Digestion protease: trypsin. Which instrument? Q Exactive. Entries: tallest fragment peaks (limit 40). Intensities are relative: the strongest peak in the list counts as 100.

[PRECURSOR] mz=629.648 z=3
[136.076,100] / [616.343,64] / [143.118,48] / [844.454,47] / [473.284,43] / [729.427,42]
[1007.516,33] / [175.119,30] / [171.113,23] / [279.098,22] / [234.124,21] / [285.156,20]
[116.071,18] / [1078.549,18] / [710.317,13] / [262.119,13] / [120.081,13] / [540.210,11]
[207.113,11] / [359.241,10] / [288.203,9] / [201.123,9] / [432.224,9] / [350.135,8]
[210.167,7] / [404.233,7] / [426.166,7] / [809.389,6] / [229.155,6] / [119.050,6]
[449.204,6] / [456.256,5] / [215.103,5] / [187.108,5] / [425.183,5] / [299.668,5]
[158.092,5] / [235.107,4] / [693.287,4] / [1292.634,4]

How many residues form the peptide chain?
The peptide has 16 residues.

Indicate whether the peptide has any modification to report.
Yes, the following: methylation on E12.

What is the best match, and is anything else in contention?
#1 AVNFYDVAYDLE[Methyl]NALR | good

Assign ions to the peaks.
mz,ion
136.076,immonium Y
616.343,y5
143.118,a2
844.454,y7
473.284,y4
729.427,y6
1007.516,y8
175.119,y1
171.113,b2
279.098,YD internal
234.124,NF-CO internal
285.156,b3
1078.549,y9
710.317,b6
262.119,NF internal
120.081,immonium F
540.210,NFYD internal
207.113,AY-CO internal
359.241,y3
288.203,y2
432.224,b4
350.135,AYD internal
404.233,a4
426.166,FYD internal
809.389,b7
449.204,YDVA internal
456.256,y4-NH3
215.103,DV internal
187.108,DV-CO internal
425.183,NFY internal
299.668,y5-H2O 2+
158.092,y1-NH3
235.107,AY internal
693.287,b6-NH3

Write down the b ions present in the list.
b2, b3, b4, b6 and b7.